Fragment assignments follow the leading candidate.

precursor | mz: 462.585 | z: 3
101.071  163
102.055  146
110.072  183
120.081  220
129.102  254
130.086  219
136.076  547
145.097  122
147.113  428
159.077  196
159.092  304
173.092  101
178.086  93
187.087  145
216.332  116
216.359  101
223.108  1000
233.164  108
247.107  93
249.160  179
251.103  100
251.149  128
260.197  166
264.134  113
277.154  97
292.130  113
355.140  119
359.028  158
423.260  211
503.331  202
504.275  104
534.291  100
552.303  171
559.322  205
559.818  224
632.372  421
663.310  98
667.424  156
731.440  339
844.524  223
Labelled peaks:
  147.113 y1
  503.331 y4
  632.372 y5
  731.440 y6
  844.524 y7
  251.103 b2
  129.102 y1-18
  130.086 y1-17
  559.322 y9-18^2
  559.818 y9-17^2
  223.108 a2
  249.160 int. YL-28
  264.134 int. YQ-28
  277.154 int. YL
  292.130 int. YQ
  101.071 immonium Q
  102.055 immonium E
  136.076 immonium Y
Proposed peptide: SYQYLVESIRK (0.99)
Molecular formula: C63H100N16O19
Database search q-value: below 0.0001
Taxon: Mus musculus
Order taken from the database: S1-Y2, Q3-Y4, S8-R10

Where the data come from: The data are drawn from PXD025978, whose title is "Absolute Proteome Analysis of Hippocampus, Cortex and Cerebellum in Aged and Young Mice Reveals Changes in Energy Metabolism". The sample originates from Mus musculus. Sample details: strain: C57BL/10J; extract: SDS lysate, MED FASP LysC and trypsin digest. Protein cleavage by trypsin. MS instrument: Q Exactive HF | fragmentation: HCD.